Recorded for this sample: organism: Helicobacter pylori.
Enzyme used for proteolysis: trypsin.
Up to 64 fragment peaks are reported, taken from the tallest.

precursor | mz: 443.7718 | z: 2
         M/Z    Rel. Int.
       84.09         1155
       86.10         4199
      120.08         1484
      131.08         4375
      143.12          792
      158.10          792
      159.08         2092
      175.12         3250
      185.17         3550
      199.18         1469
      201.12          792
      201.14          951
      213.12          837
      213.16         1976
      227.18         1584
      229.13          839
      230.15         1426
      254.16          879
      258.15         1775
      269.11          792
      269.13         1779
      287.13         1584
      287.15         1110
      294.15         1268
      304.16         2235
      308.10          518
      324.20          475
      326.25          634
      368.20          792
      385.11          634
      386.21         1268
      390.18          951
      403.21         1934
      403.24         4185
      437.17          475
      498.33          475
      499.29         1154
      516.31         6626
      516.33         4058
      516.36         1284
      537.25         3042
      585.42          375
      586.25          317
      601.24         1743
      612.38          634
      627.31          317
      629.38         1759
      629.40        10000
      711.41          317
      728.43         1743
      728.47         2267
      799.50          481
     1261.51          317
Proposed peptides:
- SAVILVER (0.99)
PTMs: none
Theoretical neutral mass: 885.5284 Da
Mass error: +0.8 ppm
Explained intensity: 49%
Cleavages seen: 7 of 7
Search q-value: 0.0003
Species: Helicobacter pylori
Order not shown by the fragments: none
Interpreted peaks: 131.08: a2, 159.08: b2, 175.12: y1, 199.18: internal IL-CO, 227.18: internal IL, 230.15: a3, 258.15: b3, 304.16: y2, 386.21: y3-NH3, 403.24: y3, 499.29: y4-NH3, 516.31: y4, 612.38: y5-NH3, 629.40: y5, 728.47: y6, 799.50: y7